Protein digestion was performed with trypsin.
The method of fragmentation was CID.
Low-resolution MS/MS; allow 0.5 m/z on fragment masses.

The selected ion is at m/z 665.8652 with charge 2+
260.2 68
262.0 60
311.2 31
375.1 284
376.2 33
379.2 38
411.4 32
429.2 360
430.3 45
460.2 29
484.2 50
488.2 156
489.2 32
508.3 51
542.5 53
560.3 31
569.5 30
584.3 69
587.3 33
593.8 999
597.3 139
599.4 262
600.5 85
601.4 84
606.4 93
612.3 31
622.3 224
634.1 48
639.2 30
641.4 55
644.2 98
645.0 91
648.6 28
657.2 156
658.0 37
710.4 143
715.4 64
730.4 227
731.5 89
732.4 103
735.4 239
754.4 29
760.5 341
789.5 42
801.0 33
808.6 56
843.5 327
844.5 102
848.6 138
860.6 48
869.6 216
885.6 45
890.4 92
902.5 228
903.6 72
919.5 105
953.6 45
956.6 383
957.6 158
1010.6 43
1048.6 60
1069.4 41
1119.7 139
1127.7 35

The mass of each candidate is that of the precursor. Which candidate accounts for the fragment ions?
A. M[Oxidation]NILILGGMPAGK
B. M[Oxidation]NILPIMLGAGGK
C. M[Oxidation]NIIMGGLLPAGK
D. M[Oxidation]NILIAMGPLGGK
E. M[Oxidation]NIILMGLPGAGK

M[Oxidation]NIILMGLPGAGK, choice E.

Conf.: very high, 99%
Ion assignments: 262.0 b2+, 375.1 b3+, 376.2 b3+ M+1, 429.2 y5+, 430.3 y5+ M+1, 460.2 a4+, 488.2 b4+, 489.2 b4+ M+1, 542.5 y6+, 584.3 b5-NH3+, 599.4 y7+, 600.5 y7+ M+1, 601.4 b5+, 715.4 b6-NH3+, 730.4 y8+, 731.5 y8+ M+1, 732.4 b6+, 789.5 b7+, 843.5 y9+, 844.5 y9+ M+1, 902.5 b8+, 903.6 b8+ M+1, 956.6 y10+, 957.6 y10+ M+1, 1127.7 b11+